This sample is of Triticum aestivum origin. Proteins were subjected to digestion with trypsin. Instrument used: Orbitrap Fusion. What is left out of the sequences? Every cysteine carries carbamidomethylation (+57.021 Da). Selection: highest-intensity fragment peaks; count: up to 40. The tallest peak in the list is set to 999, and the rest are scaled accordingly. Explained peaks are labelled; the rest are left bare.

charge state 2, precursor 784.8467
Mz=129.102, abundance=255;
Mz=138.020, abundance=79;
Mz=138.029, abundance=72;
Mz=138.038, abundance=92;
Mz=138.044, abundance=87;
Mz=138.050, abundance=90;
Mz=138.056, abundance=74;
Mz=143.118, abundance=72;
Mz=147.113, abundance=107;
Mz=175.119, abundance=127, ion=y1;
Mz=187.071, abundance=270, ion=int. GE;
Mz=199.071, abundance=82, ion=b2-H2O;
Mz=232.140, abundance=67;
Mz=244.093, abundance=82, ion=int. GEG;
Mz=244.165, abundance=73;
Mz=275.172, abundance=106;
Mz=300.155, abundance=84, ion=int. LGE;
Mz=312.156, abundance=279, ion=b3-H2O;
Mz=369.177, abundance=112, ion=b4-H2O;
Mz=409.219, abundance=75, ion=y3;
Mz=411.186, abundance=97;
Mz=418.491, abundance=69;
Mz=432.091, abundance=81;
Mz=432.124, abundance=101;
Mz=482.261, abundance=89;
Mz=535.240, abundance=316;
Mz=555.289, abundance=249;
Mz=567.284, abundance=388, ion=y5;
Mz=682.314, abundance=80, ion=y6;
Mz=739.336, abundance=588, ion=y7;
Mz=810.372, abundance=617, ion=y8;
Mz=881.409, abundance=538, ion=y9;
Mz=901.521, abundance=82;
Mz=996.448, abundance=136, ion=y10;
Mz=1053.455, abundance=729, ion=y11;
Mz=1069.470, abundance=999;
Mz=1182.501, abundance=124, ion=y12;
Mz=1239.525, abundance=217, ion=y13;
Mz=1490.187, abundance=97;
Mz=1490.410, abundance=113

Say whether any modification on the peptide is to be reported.
No, none.

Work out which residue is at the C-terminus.
R, arginine.

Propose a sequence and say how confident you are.
ESLGEGDAAGDSASFR - near certain, 99%

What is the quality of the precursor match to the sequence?
Against the calculated m/z of 784.8448, the error is +2.4 ppm.

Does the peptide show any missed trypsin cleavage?
None.

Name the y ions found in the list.
y1, y3, y5, y6, y7, y8, y9, y10, y11, y12 and y13.

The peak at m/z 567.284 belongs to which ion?
You are looking at y5 at m/z 567.284, which corresponds to the last 5 residues (SASFR), charge 1+.